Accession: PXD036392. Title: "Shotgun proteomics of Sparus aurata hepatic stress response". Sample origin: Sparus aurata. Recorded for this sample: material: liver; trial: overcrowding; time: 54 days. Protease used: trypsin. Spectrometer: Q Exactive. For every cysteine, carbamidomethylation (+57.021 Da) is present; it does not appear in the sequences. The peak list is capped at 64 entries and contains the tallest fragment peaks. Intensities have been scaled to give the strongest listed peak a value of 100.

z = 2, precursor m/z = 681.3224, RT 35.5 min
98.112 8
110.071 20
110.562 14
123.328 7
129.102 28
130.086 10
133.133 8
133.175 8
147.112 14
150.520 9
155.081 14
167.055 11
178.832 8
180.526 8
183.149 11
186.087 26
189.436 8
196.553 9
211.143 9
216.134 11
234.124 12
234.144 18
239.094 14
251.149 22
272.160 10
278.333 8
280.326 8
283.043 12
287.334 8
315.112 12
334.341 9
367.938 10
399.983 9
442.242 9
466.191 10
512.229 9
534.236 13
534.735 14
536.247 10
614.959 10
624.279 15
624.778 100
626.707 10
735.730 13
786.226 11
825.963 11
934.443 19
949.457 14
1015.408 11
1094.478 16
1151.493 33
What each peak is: 147.112 = y1 +K | 234.144 = y2 +S | 934.443 = y10 | 1094.478 = y11 +C | 1151.493 = y12 +G | 624.778 = y13²⁺ +P | 211.143 = b2 +IP | 1015.408 = b11 | 129.102 = y1-H2O | 130.086 = y1-NH3 | 216.134 = y2-H2O | 183.149 = a2 | 315.112 = int. PGC
Candidate peptides:
#1 IPGCGDSEAAGLSK 0.99
Mods: only the fixed ones; Formula: C55H92N16O22S; Error: +0.7 ppm; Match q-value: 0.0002; Protein match: PYM homolog 1, exon junction complex associated factor (PYM1, A0A671U422); Location: 75-88; Order not shown by the fragments: G5-G11